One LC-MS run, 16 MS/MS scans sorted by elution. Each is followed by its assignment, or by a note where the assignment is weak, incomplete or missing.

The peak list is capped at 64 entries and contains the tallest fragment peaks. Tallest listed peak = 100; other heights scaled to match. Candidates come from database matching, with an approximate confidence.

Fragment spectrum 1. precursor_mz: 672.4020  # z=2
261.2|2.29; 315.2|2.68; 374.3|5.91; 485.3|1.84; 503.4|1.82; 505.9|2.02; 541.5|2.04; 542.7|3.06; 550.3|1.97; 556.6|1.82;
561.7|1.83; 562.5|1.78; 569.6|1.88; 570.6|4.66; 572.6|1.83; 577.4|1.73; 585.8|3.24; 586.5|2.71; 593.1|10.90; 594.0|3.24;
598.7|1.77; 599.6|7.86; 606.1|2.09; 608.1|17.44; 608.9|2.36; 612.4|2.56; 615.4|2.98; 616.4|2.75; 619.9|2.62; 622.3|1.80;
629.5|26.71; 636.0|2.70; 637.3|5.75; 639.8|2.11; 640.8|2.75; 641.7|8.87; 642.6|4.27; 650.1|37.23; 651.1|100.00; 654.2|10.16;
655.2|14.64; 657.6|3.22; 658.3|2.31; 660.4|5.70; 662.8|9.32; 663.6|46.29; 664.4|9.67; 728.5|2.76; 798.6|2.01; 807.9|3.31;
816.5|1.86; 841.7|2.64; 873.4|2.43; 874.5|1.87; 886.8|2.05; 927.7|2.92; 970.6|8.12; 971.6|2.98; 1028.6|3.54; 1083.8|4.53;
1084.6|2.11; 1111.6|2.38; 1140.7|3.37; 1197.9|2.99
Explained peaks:
- 663.6: prec-H2O 2+
- 664.4: prec-NH3 2+
- 970.6: b8
- 374.3: y4
- 1140.7: b10
- 1197.9: b11
- 971.6: b8 M+1
- 728.5: b6
- 841.7: b7
- 261.2: y3
- 798.6: y8-H2O
- 503.4: y5
Rank 1: [Carbamyl]-SIKRVTLELGGK
Match probability: 70%
Lower-ranked matches: SIK[Carbamyl]RVTLELGGK (confidence 10%); anything else (confidence 20%)
Too few site-determining ions to place the modification firmly.

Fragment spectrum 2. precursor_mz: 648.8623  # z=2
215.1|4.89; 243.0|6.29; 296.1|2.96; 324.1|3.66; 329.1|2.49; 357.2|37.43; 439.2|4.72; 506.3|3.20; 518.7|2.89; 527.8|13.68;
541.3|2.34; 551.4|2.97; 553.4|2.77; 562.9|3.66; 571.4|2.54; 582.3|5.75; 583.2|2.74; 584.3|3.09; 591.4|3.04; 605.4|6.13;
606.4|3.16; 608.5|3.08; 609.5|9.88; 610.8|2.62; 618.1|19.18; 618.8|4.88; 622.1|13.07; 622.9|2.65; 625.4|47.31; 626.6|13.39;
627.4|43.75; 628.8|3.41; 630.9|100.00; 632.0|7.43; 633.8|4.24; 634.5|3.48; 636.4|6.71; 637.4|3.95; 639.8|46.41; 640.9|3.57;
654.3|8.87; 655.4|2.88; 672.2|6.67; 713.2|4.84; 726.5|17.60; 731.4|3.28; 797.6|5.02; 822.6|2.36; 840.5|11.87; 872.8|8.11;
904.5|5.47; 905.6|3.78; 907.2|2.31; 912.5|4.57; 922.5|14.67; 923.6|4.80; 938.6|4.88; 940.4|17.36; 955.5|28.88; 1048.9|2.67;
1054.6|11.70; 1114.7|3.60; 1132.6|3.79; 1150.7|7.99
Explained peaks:
- 625.4: y5
- 639.8: prec-H2O 2+
- 357.2: y3
- 955.5: y8
- 726.5: y6
- 940.4: b8
- 922.5: b8-H2O
- 527.8: y9 2+
- 840.5: y7
- 1054.6: y9
- 654.3: b6-H2O
- 215.1: a2
- 439.2: b4-H2O
- 912.5: a8
- 1132.6: b10-H2O
- 324.1: b3-H2O
- 584.3: y10 2+
- 553.4: b5-H2O
- 571.4: b5
- 822.6: y7-H2O
Rank 1: ELVDNTPK[Carbamyl]PLK
Match probability: 90%
Lower-ranked matches: none

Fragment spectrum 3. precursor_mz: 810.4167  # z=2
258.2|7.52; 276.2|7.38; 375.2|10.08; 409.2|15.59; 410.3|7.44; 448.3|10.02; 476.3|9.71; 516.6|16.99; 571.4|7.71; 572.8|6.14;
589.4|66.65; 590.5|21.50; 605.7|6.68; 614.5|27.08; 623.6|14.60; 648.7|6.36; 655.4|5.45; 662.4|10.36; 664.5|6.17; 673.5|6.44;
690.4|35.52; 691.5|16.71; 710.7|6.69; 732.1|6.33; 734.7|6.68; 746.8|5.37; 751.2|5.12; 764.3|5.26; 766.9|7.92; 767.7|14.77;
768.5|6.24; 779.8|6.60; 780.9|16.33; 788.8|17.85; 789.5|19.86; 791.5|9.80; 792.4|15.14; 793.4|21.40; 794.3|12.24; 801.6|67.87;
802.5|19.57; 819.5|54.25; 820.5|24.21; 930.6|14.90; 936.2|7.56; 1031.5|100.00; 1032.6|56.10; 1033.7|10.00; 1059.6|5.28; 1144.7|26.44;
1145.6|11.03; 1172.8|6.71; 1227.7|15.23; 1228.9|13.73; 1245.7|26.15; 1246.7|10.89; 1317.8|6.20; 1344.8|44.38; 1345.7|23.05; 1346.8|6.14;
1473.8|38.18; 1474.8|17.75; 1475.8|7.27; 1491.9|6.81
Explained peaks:
- 1031.5: b8
- 589.4: y5
- 1032.6: b8 M+1
- 819.5: b6
- 1344.8: b11
- 1473.8: b12
- 690.4: b5
- 1144.7: b9
- 1245.7: b10
- 820.5: b6 M+1
- 1345.7: b11 M+1
- 590.5: y5 M+1
- 516.6: b8 2+
- 691.5: b5 M+1
- 1227.7: b10-H2O
- 930.6: y8
- 623.6: b10 2+
- 1228.9: b10-H2O M+1
- 1145.6: b9 M+1
- 1246.7: b10 M+1
- 662.4: a5
- 375.2: y3
- 448.3: b3
- 791.5: a6
- 476.3: y4
- 571.4: y5-H2O
- 258.2: y2-H2O
- 276.2: y2
- 1491.9: y12
- 1172.8: y10
- 673.5: b5-NH3
- 572.8: b9 2+
- 1059.6: y9
Rank 1: [Carbamidomethyl]-AYRLEEPDLTVEK
Match probability: 80%
Lower-ranked matches: anything else (confidence 20%)

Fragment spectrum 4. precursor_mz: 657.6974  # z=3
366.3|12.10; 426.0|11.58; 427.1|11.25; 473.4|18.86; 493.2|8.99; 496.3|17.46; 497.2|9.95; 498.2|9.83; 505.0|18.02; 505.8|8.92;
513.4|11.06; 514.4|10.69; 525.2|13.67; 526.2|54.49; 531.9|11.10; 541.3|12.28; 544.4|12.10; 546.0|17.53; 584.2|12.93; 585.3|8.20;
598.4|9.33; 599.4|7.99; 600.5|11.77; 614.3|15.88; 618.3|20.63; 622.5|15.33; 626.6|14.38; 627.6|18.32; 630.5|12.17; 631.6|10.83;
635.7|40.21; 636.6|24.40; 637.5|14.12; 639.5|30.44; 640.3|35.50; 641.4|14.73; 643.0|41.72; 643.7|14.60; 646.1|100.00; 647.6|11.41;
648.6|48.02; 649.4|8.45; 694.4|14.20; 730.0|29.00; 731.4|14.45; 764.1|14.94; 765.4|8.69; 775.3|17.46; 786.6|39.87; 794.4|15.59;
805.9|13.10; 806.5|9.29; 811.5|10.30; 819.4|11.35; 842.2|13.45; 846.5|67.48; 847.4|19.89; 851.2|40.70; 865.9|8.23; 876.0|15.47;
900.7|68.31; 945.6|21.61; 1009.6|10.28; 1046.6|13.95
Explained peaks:
- 900.7: y16 2+
- 846.5: y7
- 851.2: y15 2+
- 786.6: y14 2+
- 730.0: y13 2+
- 945.6: y8
- 618.3: y5
- 847.4: y7 M+1
- 473.4: y8 2+
- 496.3: b4-NH3
- 794.4: b7-NH3
- 731.4: y6
- 694.4: y12 2+ or b6-H2O
- 1046.6: y9
- 630.5: y11 2+
- 513.4: b4
- 811.5: b7
Rank 1: K[Carbamyl]VEIAQVNTVDIEDVKK
Match probability: 60%
Lower-ranked matches: [Carbamyl]-KVEIAQVNTVDIEDVKK (confidence 25%)
Too few site-determining ions to place the modification firmly.

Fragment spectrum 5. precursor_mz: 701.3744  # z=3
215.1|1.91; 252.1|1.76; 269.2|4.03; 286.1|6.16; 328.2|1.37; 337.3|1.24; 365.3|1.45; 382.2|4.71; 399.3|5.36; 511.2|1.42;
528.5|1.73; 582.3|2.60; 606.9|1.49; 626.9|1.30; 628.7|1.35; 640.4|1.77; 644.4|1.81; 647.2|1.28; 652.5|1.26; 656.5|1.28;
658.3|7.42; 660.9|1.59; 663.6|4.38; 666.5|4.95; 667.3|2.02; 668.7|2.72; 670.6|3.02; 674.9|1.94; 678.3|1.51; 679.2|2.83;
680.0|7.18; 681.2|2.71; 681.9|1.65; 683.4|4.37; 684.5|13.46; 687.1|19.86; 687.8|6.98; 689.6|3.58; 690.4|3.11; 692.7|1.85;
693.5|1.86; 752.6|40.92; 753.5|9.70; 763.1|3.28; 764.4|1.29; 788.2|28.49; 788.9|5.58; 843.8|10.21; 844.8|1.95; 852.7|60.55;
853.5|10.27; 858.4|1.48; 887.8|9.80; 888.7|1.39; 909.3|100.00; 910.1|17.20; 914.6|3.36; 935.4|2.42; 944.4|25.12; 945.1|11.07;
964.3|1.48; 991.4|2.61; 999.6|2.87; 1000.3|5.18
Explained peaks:
- 909.3: y16 2+
- 852.7: y15 2+
- 752.6: y13 2+
- 788.2: y14 2+
- 843.8: y15-H2O 2+ or y15-NH3 2+
- 286.1: b2
- 399.3: b3
- 382.2: b3-NH3
- 269.2: b2-NH3
- 582.3: b5-NH3
Rank 1: [Carbamyl]-NKLEAPAPIDRNIYVMSK
Match probability: 45%
Lower-ranked matches: NK[Carbamyl]LEAPAPIDRNIYVMSK (confidence 40%); anything else (confidence 15%)
Too few site-determining ions to place the modification firmly.

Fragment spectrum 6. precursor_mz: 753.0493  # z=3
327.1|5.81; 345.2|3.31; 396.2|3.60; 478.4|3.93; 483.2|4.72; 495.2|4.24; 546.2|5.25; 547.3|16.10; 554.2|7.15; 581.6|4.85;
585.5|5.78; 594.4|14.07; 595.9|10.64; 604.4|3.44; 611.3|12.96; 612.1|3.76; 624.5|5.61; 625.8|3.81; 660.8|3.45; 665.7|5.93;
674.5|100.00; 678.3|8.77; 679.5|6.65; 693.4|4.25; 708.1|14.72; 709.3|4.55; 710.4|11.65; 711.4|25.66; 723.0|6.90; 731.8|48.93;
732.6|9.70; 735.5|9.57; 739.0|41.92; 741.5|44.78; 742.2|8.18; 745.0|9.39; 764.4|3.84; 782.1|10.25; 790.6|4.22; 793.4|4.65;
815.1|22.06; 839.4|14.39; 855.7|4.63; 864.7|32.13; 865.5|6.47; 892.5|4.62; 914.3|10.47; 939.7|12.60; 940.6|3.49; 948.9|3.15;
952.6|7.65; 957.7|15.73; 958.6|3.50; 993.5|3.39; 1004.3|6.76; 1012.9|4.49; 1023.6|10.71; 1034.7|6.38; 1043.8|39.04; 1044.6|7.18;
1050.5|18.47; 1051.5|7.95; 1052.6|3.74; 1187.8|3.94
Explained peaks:
- 674.5: b14-H2O 2+
- 1043.8: y21 2+
- 864.7: y17 2+
- 815.1: y16 2+
- 1050.5: y10
- 957.7: y19 2+ or b10
- 708.1: y14 2+
- 594.4: y11 2+ or b18 3+
- 611.3: b6-H2O
- 914.3: y18 2+
- 678.3: y6
- 1051.5: y10 M+1
- 327.1: b3-NH3
- 793.4: y7
- 892.5: y8
- 790.6: b16 2+
- 478.4: y4
- 764.4: y15 2+
- 612.1: b6-H2O M+1
- 604.4: b12 2+
- 993.5: y9
- 345.2: y3-H2O
Rank 1: [Carbamyl]-KGDSVVTIGGLHGTVDSIDESK
Match probability: 85%
Lower-ranked matches: K[Carbamyl]GDSVVTIGGLHGTVDSIDESK (confidence 5%)
Too few site-determining ions to place the modification firmly.

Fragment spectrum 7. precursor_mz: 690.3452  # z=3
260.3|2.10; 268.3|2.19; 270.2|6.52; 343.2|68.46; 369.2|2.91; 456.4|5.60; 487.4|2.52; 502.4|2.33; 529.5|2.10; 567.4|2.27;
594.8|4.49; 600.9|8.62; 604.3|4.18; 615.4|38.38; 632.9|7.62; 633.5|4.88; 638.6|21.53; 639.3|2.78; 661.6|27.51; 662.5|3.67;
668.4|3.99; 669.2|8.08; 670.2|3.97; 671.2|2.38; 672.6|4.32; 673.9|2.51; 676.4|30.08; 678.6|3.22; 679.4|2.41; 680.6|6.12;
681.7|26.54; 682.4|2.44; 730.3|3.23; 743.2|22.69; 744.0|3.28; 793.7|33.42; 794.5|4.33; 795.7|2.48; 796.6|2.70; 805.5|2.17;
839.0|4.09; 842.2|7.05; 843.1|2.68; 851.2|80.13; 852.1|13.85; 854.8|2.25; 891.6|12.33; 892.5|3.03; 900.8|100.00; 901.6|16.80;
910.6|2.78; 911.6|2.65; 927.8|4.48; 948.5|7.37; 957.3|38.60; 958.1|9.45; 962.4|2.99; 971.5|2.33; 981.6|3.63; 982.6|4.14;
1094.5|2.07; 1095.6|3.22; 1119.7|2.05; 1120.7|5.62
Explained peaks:
- 900.8: y18 2+
- 851.2: y17 2+
- 957.3: y19 2+
- 793.7: y16 2+
- 661.6: y14 2+
- 743.2: y15 2+
- 638.6: y19 3+
- 891.6: y18-H2O 2+
- 600.9: y18 3+
- 270.2: b2
- 604.3: y12 2+
- 730.3: b6-H2O
- 369.2: b3
- 487.4: y10 2+
- 805.5: b7
Rank 1: [Carbamyl]-IIVDTYGGYARHGGGAFSGK
Match probability: 80%
Lower-ranked matches: anything else (confidence 20%)

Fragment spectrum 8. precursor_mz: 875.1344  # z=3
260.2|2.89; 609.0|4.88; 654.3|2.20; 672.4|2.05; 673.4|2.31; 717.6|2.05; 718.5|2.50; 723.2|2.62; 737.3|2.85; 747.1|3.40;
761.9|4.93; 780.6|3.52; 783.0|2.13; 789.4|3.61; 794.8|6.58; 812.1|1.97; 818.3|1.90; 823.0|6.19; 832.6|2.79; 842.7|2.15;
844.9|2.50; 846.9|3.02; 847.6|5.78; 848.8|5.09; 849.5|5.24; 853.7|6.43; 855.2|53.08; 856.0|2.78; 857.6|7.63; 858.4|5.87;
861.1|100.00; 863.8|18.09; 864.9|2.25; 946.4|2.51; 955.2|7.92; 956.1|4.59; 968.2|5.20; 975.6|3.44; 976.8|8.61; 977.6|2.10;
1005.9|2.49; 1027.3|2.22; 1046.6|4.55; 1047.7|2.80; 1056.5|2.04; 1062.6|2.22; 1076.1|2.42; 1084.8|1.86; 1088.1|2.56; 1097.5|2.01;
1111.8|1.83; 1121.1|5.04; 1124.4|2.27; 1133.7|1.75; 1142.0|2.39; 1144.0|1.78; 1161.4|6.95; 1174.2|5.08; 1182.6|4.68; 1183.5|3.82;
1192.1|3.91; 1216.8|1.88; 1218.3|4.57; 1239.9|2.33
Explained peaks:
- 955.2: y17 2+
- 609.0: y11 2+
- 1182.6: b21 2+
- 1046.6: y9
- 975.6: y8
- 260.2: y2
- 1047.7: y9 M+1
- 1062.6: y19 2+
- 842.7: y15 2+
Rank 1: [Carbamyl]-ELVDNTPKPLKEGIAKEEAEELK
Match probability: 15%
Lower-ranked matches: ELVDNTPKPLK[Carbamyl]EGIAKEEAEELK (confidence 10%); ELVDNTPK[Carbamyl]PLKEGIAKEEAEELK (confidence 10%); anything else (confidence 65%)
Too few site-determining ions to place the modification firmly.

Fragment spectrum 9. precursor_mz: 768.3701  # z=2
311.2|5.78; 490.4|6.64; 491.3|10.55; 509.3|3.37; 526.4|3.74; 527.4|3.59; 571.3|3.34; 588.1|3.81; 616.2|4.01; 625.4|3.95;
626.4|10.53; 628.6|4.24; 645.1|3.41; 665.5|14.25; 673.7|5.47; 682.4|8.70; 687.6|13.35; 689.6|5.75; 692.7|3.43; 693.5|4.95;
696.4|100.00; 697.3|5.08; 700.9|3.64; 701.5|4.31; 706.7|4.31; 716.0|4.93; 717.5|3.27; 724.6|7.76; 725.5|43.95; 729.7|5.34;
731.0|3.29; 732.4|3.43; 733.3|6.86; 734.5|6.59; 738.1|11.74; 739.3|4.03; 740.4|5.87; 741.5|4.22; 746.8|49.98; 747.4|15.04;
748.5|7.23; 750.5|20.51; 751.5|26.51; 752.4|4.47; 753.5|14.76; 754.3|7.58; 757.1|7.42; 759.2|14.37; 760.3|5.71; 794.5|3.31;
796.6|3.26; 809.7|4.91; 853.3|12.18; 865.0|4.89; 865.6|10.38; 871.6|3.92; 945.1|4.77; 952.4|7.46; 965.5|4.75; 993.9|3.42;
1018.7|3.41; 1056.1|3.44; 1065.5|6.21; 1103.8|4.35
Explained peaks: none
Rank 1: unknown

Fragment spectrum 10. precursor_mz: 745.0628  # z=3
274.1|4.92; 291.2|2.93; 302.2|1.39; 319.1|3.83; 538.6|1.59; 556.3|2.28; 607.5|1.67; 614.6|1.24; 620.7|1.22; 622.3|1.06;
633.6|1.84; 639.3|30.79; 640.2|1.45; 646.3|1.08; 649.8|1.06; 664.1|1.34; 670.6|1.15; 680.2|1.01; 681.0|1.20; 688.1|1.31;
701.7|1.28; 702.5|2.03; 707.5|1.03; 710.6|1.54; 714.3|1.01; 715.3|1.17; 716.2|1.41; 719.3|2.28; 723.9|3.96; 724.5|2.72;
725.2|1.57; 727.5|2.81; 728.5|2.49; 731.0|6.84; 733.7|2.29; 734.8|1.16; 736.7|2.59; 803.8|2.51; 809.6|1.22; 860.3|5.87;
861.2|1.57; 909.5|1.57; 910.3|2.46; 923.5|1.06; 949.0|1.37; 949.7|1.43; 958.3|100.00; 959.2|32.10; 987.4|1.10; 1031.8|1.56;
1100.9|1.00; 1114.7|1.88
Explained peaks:
- 958.3: y17 2+
- 639.3: y17 3+
- 860.3: y15 2+
- 319.1: b2
- 291.2: a2
- 724.5: b6-H2O
- 803.8: y14 2+
Rank 1: [Carbamyl]-KFPVLNTSIDDKTDEVIQK
Match probability: 70%
Lower-ranked matches: K[Carbamyl]FPVLNTSIDDKTDEVIQK (confidence 20%); anything else (confidence 10%)
Too few site-determining ions to place the modification firmly.

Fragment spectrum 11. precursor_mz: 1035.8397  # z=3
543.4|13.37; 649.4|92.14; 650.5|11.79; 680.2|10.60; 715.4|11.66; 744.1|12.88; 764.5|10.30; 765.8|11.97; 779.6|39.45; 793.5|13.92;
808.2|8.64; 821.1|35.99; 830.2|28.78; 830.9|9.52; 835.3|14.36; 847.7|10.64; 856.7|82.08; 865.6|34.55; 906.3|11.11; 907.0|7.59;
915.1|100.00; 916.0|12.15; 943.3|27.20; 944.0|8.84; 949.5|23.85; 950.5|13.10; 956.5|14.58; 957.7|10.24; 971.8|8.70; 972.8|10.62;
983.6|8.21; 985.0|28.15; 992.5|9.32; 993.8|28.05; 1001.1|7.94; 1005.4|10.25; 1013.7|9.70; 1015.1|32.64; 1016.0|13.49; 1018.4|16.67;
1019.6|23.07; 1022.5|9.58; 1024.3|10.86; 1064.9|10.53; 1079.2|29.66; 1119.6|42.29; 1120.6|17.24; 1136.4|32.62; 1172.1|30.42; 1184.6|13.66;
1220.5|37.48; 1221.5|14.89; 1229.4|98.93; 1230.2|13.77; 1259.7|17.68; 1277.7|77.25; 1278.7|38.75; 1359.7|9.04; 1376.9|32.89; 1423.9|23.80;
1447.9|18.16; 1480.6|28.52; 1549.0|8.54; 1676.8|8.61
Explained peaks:
- 915.1: b16 2+
- 1229.4: b23 2+
- 649.4: y5
- 1277.7: y12
- 1119.6: y10
- 779.6: b13 2+
- 1278.7: y12 M+1
- 821.1: b14-H2O 2+
- 865.6: b15 2+
- 1376.9: y13
- 1136.4: b21 2+
- 1172.1: b22 2+
- 1079.2: b20 2+
- 830.2: b14 2+ or y17-H2O 2+
- 1480.6: b27 2+
- 985.0: b18-H2O 2+
- 949.5: y8
- 1423.9: b26 2+
- 1259.7: y12-H2O
- 1120.6: y10 M+1
- 956.5: b7
- 835.3: y7
- 793.5: b6
- 1184.6: b9
- 543.4: b4 or b8 2+
- 950.5: y8 M+1
- 744.1: b12 2+
- 650.5: y5 M+1
- 715.4: b11 2+ or y14-H2O 2+
- 764.5: y6
- 957.7: b7 M+1
- 1013.7: b19-H2O 2+
- 1022.5: b19 2+
- 1359.7: y13-NH3
- 1676.8: y17
- 1549.0: y15
Rank 1: [Carbamyl]-QSRQHLYEVNMGATAVGTGLNADPEYIK
Match probability: 80%
Lower-ranked matches: anything else (confidence 20%)

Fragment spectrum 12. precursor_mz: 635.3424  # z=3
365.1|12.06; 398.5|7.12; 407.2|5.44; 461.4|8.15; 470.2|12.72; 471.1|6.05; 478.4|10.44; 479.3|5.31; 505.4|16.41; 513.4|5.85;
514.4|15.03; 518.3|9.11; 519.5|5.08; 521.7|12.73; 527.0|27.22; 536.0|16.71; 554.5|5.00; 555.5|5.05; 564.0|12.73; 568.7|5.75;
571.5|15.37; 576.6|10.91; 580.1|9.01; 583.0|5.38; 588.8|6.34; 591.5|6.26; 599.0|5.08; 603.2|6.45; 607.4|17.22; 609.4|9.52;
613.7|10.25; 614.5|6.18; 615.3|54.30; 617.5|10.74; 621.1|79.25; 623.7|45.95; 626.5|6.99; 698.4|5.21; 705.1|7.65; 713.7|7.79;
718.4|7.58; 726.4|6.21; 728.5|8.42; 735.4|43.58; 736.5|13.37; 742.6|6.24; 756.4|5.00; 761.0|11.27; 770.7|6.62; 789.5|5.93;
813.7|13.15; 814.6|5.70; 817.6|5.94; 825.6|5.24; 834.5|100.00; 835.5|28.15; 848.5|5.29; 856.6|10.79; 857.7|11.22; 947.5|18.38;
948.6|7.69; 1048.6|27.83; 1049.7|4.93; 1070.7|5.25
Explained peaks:
- 834.5: y7
- 615.3: b5
- 735.4: y6
- 835.5: y7 M+1
- 1048.6: y9
- 527.0: b9-H2O 2+
- 947.5: y8
- 607.4: y5
- 536.0: b9 2+
- 736.5: y6 M+1
- 365.1: y3 or b6 2+
- 576.6: b10-H2O 2+
- 856.6: b7
- 478.4: y4
- 728.5: b6
- 948.6: y8 M+1
- 588.8: y10 2+
- 1070.7: b9
- 1049.7: y9 M+1
Rank 1: [Carbamyl]-AKKDELQTIVQELSMK
Match probability: 35%
Lower-ranked matches: AKK[Carbamyl]DELQTIVQELSMK (confidence 30%); AK[Carbamyl]KDELQTIVQELSMK (confidence 20%); anything else (confidence 15%)
Too few site-determining ions to place the modification firmly.

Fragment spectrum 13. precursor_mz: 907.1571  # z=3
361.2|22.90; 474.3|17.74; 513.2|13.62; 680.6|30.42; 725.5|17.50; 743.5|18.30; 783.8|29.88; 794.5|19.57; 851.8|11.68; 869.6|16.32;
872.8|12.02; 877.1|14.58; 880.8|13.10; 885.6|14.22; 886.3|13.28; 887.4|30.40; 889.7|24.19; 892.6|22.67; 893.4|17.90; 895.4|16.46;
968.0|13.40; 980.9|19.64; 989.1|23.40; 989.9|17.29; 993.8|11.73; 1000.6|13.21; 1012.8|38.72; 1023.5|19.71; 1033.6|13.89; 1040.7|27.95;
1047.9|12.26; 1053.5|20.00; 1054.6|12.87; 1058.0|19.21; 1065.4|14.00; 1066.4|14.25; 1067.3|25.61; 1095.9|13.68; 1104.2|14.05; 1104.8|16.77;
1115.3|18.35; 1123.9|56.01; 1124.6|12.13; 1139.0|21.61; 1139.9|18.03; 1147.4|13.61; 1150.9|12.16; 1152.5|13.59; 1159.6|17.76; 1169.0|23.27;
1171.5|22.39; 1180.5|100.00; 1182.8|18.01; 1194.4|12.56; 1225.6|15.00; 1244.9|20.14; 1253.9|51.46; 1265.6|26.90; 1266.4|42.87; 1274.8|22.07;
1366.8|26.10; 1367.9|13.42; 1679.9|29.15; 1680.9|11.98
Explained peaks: none
Rank 1: unidentified

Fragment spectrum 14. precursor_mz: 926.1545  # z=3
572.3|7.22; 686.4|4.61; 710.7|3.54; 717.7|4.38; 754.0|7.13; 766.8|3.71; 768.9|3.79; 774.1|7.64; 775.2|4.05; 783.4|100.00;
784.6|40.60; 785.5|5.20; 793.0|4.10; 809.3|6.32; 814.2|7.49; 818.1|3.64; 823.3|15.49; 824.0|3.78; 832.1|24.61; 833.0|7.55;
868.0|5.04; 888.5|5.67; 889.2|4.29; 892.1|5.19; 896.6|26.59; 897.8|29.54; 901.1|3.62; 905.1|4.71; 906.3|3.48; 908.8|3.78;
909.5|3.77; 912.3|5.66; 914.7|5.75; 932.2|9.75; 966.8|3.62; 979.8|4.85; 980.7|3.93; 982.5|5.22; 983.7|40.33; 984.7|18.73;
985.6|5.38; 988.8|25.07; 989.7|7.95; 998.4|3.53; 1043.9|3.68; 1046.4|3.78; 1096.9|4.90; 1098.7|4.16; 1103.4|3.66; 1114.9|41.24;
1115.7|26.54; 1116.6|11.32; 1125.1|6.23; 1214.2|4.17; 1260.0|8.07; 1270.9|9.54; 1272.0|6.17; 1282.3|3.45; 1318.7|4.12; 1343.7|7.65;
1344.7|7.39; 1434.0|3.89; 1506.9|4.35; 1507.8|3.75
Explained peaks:
- 783.4: y7
- 1114.9: y10
- 784.6: y7 M+1
- 983.7: y9
- 897.8: b16 2+
- 896.6: y8
- 1115.7: y10 M+1
- 832.1: b15 2+
- 984.7: y9 M+1
- 932.2: b17-H2O 2+
- 1270.9: y12
- 1343.7: b12
- 1344.7: b12 M+1
- 572.3: b5
- 754.0: b13 2+
- 1272.0: y12 M+1
- 1506.9: b13
- 1434.0: y13
- 1507.8: b13 M+1
Rank 1: IDVDENQETAGK[Carbamyl]YGVMSIPTLLVLK
Match probability: 85%
Lower-ranked matches: anything else (confidence 15%)

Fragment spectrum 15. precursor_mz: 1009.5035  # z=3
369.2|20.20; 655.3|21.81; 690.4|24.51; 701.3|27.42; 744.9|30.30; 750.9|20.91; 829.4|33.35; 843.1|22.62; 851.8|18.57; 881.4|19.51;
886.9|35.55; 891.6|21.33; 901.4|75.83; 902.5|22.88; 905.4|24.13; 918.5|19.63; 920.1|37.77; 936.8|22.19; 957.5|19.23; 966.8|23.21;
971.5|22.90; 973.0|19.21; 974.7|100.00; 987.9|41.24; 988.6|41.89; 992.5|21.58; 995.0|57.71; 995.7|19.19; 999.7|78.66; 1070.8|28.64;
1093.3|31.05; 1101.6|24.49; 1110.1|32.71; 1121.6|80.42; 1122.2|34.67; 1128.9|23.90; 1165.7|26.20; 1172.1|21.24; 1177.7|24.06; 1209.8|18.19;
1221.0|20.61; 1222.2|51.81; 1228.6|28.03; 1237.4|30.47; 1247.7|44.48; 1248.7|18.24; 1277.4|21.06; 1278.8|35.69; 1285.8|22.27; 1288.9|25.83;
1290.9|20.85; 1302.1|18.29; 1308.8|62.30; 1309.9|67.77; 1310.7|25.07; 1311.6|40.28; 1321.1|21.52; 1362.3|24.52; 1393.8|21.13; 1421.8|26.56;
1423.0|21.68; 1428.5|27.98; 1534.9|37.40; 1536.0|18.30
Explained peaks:
- 999.7: b9 or b18 2+
- 901.4: y7
- 1308.8: b12
- 1247.7: y10
- 1228.6: y21 2+ or b22 2+
- 701.3: y5
- 1421.8: b13
- 1177.7: y20 2+
- 971.5: a9
- 902.5: y7 M+1
- 655.3: b6-H2O or b12 2+
- 1423.0: b13 M+1
- 1321.1: y23 2+
- 1290.9: b12-H2O
- 369.2: b3-H2O
- 1248.7: y10 M+1
- 1209.8: b11
Rank 1: [Carbamyl]-ETIANTLGRPLVLNDEAFQSIEDYFK
Match probability: 80%
Lower-ranked matches: anything else (confidence 20%)

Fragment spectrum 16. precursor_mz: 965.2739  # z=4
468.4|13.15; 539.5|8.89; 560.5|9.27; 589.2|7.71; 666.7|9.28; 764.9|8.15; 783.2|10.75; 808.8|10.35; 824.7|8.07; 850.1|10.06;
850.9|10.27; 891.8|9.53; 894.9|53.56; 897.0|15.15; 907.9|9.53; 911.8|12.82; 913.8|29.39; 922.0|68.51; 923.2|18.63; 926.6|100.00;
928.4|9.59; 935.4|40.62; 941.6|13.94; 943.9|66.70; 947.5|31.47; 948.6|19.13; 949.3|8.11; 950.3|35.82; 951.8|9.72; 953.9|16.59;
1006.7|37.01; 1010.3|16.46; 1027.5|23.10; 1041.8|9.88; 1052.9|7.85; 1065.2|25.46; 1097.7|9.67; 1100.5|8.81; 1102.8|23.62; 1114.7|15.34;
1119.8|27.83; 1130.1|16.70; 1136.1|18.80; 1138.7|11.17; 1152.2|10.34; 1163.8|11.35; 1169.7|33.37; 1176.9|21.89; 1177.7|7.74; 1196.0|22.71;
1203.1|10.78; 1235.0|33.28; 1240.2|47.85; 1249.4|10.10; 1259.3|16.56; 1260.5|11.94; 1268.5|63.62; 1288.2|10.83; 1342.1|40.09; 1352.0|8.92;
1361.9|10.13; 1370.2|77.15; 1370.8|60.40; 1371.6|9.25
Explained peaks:
- 1370.2: y24 2+
- 1268.5: y22 2+
- 894.9: y23 3+
- 1342.1: y23 2+
- 1006.7: b9
- 1169.7: y31 3+
- 1235.0: y33 3+
- 1119.8: b10
- 1065.2: y28 3+
- 1102.8: b10-NH3 or y29 3+
- 1027.5: y27 3+
- 1176.9: b11
- 1010.3: y17 2+
- 897.0: y15 2+
- 468.4: b8 2+
- 1138.7: y19 2+ or b21-H2O 2+
- 951.8: y25 3+
- 560.5: b10 2+
- 1177.7: b11 M+1
- 589.2: b11 2+
Rank 1: [Carbamyl]-LPVTVLLRALGFGSDQEILDLIGENEYLRNTLDK
Match probability: 45%
Lower-ranked matches: anything else (confidence 55%)

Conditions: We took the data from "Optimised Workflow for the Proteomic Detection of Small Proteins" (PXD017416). The sample is from Bacillus subtilis subsp. subtilis str. 168. Sample details: strain: 168 trp+; material: cells; extract: Lys-C digest; method: LTQ Orbitrap Elite, CID. Note that fragmentation was by CID. The fragment scans are low resolution (about ±0.5 m/z).